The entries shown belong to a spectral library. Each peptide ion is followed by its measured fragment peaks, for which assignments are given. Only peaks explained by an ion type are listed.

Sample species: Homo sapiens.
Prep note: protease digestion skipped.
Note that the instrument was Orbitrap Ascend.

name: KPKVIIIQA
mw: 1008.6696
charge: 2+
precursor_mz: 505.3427
x: [200.103, 201.087, 218.114, 438.309, 460.819, 566.406, 651.491, 664.476, 679.488, 764.581, 792.572, 902.618, 1009.679]
intensity: [370, 342, 142, 67, 86, 134, 236, 83, 818, 306, 999, 93, 203]
label: ["y2-H2O", "y2-NH3", "y2", "internal PKVI", "b8(2+)", "b5", "a6", "internal PKVIII", "b6", "a7", "b7", "b8-H2O", "p"]
Assignment confidence: 0.99

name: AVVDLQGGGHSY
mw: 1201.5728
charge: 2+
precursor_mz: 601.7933
x: [110.071, 136.076, 143.118, 171.113, 187.108, 215.103, 242.151, 309.131, 385.208, 406.173, 516.742, 559.226, 577.238, 687.288, 688.268, 705.295, 818.380, 933.404, 1014.467, 1032.475]
intensity: [85, 178, 924, 300, 88, 67, 61, 111, 194, 99, 97, 105, 687, 102, 483, 269, 397, 999, 115, 880]
label: ["immonium H", "immonium Y", "a2", "b2", "internal VD-CO", "internal VD", "internal LQ", "internal GGGH", "b4", "y3", "y10(2+)", "y6-H2O", "y6", "y7-H2O", "y7-NH3", "y7", "y8", "y9", "y10-H2O", "y10"]
Assignment confidence: 0.99

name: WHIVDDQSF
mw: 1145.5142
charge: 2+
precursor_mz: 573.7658
x: [110.071, 120.081, 159.092, 166.087, 253.118, 324.146, 437.230, 482.223, 491.221, 536.296, 651.329, 748.343, 766.356, 894.407, 963.439, 981.444]
intensity: [217, 999, 77, 649, 322, 451, 352, 66, 113, 120, 108, 98, 194, 491, 215, 425]
label: ["immonium H", "immonium F", "immonium W", "y1", "y2", "b2", "b3", "b8-H2O(2+)", "b8(2+)", "b4", "b5", "b6-H2O", "b6", "b7", "b8-H2O", "b8"]
Assignment confidence: 0.99